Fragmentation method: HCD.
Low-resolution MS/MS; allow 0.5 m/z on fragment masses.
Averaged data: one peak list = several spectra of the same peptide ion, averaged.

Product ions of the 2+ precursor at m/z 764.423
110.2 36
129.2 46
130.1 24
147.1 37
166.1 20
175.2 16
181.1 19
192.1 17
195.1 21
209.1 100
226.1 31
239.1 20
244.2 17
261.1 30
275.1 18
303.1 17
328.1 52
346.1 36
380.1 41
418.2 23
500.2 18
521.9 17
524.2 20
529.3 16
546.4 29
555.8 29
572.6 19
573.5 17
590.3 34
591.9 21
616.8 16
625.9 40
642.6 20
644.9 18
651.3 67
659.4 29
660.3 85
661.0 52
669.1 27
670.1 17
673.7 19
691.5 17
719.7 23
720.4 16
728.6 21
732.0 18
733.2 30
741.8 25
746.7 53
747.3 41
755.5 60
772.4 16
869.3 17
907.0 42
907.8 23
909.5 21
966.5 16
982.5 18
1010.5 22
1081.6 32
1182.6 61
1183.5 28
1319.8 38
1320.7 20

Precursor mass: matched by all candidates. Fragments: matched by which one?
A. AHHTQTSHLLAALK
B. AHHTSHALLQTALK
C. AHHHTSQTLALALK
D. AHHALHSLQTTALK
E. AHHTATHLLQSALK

Final answer: E, AHHTATHLLQSALK.

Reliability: confident, 99%
Ion assignments: y(1) 147.1 | y(4) 418.2 | y(5) 546.4 | y(6) 659.4 | y(7) 772.4 | y(8) 909.5 | y(9) 1010.5 | y(10) 1081.6 | y(11) 1182.6 | y(11)++ 591.9 | y(12) 1319.8 | y(12)++ 660.3 | b(2) 209.1 | b(3) 346.1 | b(8) 869.3 | b(9) 982.5 | b(10)++ 555.8 | b(13)++ 691.5 | y(5)-NH3 529.3 | b(2)-NH3 192.1 | b(3)-H2O 328.1 | b(5)-H2O 500.2 | a(2) 181.1 | precursor-H2O++ 755.5 | Imm-H 110.2 | y(11) isotope 1183.5 | y(12) isotope 1320.7